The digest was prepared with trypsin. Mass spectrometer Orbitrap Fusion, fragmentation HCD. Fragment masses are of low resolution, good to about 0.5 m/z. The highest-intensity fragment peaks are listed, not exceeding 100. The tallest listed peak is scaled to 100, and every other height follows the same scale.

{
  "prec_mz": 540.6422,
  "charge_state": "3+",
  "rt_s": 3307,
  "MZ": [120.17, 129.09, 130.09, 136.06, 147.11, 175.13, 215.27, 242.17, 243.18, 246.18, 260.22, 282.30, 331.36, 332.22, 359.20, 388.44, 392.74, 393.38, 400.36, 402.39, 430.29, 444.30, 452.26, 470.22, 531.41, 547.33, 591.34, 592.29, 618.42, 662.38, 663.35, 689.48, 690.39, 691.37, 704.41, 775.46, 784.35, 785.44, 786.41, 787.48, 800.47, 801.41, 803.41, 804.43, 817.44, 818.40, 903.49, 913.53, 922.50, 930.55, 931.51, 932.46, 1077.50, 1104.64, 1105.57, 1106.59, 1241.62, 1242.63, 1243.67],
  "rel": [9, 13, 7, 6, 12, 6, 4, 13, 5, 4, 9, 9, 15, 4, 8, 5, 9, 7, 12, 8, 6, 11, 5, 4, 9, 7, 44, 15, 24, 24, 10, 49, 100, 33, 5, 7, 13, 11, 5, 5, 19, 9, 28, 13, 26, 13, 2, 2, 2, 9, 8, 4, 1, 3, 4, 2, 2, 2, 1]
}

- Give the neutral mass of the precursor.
  That works out to 1618.905 Da: (m/z − 1.00728) × 3.

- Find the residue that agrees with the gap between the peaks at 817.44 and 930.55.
  A gap of 113.11 fits leucine or isoleucine (L/I), residue mass 113.08.

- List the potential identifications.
  ARDTFVLQASSLAIK (high, 99%)

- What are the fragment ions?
  Imm-F 120.17
y1-H2O 129.09
y1 147.11
y2-H2O 242.17
y2 260.22
y3 331.36
b7-H2O^2 393.38
y8-H2O^2 400.36
b7^2 402.39
y4 444.30
y5 531.41
b5 591.34
b5 iso1 592.29
y6 618.42
a6 662.38
y7 689.48
b6 690.39
b6 iso1 691.37
y8-NH3 800.47
y8-NH3 iso1 801.41
b7 803.41
b7 iso1 804.43
y8 817.44
y8 iso1 818.40
y9 930.55

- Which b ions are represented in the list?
  b5, b6 and b7.

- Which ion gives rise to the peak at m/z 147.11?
  The signal at m/z 147.11 corresponds to y1, namely the last residue (K), charge 1+.

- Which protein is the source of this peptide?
  Puratrophin-1 (PLEKHG4, Q58EX7), residues 1001 to 1015.